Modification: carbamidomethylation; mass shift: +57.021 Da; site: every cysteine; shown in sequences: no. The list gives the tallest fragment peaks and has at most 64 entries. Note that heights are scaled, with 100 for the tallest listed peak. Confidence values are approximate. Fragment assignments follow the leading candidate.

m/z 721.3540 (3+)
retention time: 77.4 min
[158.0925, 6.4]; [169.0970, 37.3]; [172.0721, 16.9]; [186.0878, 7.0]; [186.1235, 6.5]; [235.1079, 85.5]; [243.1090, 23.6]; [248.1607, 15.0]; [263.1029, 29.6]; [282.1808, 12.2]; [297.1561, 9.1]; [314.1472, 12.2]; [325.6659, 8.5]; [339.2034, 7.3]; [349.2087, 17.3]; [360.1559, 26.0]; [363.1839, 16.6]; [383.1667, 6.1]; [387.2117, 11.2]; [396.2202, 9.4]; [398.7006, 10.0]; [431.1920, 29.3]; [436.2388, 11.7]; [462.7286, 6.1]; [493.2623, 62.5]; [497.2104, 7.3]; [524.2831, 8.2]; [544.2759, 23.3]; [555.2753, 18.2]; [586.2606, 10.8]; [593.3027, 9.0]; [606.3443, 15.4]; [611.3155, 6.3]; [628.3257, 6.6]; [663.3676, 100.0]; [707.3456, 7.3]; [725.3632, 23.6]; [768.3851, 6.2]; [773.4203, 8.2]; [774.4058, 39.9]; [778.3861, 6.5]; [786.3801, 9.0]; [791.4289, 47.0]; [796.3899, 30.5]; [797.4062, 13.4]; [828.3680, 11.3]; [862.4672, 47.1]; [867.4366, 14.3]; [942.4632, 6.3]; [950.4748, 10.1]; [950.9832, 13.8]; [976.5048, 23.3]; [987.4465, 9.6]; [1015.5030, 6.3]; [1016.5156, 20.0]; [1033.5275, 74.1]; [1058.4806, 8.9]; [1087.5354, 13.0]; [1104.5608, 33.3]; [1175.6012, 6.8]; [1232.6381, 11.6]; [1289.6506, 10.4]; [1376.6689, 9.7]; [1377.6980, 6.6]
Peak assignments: 663.3676 [y7]; 235.1079 [a2]; 1033.5275 [y11]; 493.2623 [y5]; 862.4672 [y9]; 791.4289 [y8]; 774.4058 [y8-NH3]; 169.0970 [int(PA)]; 1104.5608 [y12]; 263.1029 [b2]; 431.1920 [b4]; 360.1559 [b3]; 243.1090 [int(AGN)]; 976.5048 [y10]; 544.2759 [b5]; 1016.5156 [y11-NH3]; 349.2087 [y3]; 172.0721 [int(GN)]; 606.3443 [y6]; 248.1607 [y2]; 950.9832 [y23²⁺ isotope]; 1087.5354 [y12-NH3]; 314.1472 [int(NAQ)]; 282.1808 [int(PAL)]; 436.2388 [y4]; 1232.6381 [y14]; 387.2117 [y8-H2O²⁺]; 1289.6506 [y15]; 950.4748 [y23²⁺]; 1376.6689 [y16]; 987.4465 [b12]; 396.2202 [y8²⁺]; 786.3801 [b9]; 1058.4806 [b13]; 773.4203 [y8-H2O]; 339.2034 [int(PALG)]; 186.0878 [int(NA)]; 1175.6012 [y13]; 158.0925 [int(NA-CO)]; 1015.5030 [y11-H2O]
Best candidate: DFPALGGGASGGAAGNAQGLGSTTK
Chance of being right: 99%
Chemical formula: C90H144N28O34
Explained intensity: 79%
Source protein: Hyaluronan/mRNA-binding protein domain-containing protein (RvY_11063-1, A0A1D1VHB1)
Position in protein: 593-617
Measured neutral mass: 2161.040 Da
Residues the ladder does not order: D1-F2, G6-A9, T24-K25

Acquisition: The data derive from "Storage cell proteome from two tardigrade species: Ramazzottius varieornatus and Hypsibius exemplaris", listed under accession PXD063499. Organisms in this study: Ramazzottius varieornatus and Hypsibius exemplaris. The sample: material: storage cells; treatment: starved 48 h. Digest: trypsin. Mass spectrometer: Orbitrap Exploris 480. Fragmentation method: HCD.